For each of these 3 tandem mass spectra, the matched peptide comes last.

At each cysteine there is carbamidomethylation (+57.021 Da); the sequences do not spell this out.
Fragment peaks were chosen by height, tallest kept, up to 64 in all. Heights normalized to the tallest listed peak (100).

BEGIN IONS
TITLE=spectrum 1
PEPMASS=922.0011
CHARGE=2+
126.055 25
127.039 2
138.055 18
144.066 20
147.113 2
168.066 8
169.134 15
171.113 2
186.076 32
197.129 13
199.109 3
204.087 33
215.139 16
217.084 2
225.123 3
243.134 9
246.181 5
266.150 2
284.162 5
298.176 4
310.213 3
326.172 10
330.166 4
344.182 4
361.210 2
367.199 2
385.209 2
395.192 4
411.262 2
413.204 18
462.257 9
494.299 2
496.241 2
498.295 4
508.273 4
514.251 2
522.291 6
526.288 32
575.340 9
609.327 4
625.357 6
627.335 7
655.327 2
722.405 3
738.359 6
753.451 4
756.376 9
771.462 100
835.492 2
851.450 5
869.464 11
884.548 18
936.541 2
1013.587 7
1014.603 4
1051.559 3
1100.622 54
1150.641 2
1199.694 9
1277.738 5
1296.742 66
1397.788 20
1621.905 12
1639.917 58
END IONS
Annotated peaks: 147.113 = y1, 246.181 = y2, 361.210 = y3, 462.257 = y4, 575.340 = y5, 771.462 = y7, 884.548 = y8, 1013.587 = y9, 1100.622 = y10, 1199.694 = y11, 1296.742 = y12, 1397.788 = y13, 243.134 = b2, 344.182 = b3, 627.335 = b6, 756.376 = b7, 869.464 = b8, 753.451 = y7-H2O, 498.295 = y9-H2O²⁺, 225.123 = b2-H2O, 326.172 = b3-H2O, 522.291 = b5-H2O, 609.327 = b6-H2O, 851.450 = b8-H2O, 215.139 = a2, 138.055 = HexNAc fragment, 144.066 = HexNAc fragment, 168.066 = HexNAc-2H2O, 186.076 = HexNAc-H2O, 204.087 = HexNAc, 1639.917 = Y0, 169.134 = internal PV-CO, 171.113 = internal TP-CO, 197.129 = internal PV, 199.109 = internal TP, 217.084 = internal SE, 266.150 = internal PVS-H2O, 284.162 = internal PVS, 298.176 = internal TPV, 310.213 = internal IPV, 330.166 = internal SEI, 385.209 = internal TPVS, 411.262 = internal ITPV, 413.204 = internal PVSE, 526.288 = internal PVSEI, 625.357 = internal PVITDV
Likeliest peptide: EITPVSEIPVITDVK with O-linked sugar of composition HexNAc1 (+203.079 Da) (unlocalised) - high
Measured neutral mass: 1841.988 Da

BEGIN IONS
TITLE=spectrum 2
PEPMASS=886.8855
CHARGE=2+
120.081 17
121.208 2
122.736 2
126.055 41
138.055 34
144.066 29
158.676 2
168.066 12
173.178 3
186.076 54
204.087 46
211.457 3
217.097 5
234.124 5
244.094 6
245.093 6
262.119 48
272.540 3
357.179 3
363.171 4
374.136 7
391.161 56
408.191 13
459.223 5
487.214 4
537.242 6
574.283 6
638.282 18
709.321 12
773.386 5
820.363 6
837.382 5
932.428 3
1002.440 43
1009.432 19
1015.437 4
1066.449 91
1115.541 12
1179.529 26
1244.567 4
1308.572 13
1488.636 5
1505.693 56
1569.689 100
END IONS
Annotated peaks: 408.191 = y3, 537.242 = y4, 638.282 = y5, 709.321 = y6, 837.382 = y7, 1009.432 = y9, 1066.449 = y10, 1179.529 = y11, 1308.572 = y12, 262.119 = b2, 391.161 = b3, 932.428 = b9, 574.283 = y5-CH4SO, 820.363 = y7-NH3, 1115.541 = y11-CH4SO, 245.093 = b2-NH3, 374.136 = b3-NH3, 487.214 = b4-NH3, 1015.437 = b10-H2O, 234.124 = a2, 363.171 = a3, 138.055 = HexNAc fragment, 144.066 = HexNAc fragment, 168.066 = HexNAc-2H2O, 186.076 = HexNAc-H2O, 204.087 = HexNAc, 1569.689 = Y0, 244.094 = internal NE, 357.179 = internal NEI, 120.081 = immonium F
Likeliest peptide: FNEIGGDQAT(O-HexNAc1)EM(ox)NK - high
PTMs: O-linked sugar of composition HexNAc1 on T10 and oxidation on M12
Measured neutral mass: 1771.756 Da
Stretches of unproven order: F1-N2, G6-D7, M12-K14

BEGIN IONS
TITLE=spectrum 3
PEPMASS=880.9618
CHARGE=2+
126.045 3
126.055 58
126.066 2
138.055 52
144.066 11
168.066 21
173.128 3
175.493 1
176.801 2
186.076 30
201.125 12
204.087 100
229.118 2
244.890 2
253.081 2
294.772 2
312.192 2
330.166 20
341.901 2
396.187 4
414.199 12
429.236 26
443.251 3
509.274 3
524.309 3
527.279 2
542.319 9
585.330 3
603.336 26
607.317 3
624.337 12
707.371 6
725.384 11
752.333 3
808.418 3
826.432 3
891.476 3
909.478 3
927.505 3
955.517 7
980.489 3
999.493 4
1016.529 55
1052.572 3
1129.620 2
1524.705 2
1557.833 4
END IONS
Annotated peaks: 603.336 = y6, 1016.529 = y10, 1129.620 = y11, 201.125 = b2, 330.166 = b3, 429.236 = b4, 542.319 = b5, 955.517 = b9, 1052.572 = b10, 585.330 = y6-H2O, 999.493 = y10-NH3, 524.309 = b5-H2O, 173.128 = a2, 138.055 = HexNAc fragment, 144.066 = HexNAc fragment, 168.066 = HexNAc-2H2O, 186.076 = HexNAc-H2O, 204.087 = HexNAc, 1557.833 = Y0, 229.118 = internal VE, 312.192 = internal IPT, 414.199 = internal PTTN, 624.337 = internal PTTNPL
Likeliest peptide: TVEVIPTTNPLTTTA + O-linked sugar of composition HexNAc1 (+203.079 Da) (site open) - high
Measured neutral mass: 1759.909 Da

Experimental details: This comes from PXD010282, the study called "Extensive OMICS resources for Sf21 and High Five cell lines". The study's record names Spodoptera frugiperda and Trichoplusia ni. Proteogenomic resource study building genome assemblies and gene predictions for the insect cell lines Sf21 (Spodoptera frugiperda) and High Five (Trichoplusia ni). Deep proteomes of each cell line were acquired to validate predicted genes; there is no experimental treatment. The proteins were cleaved with trypsin. Where isotope peaks gave a fragment's charge, it was converted to its singly charged m/z.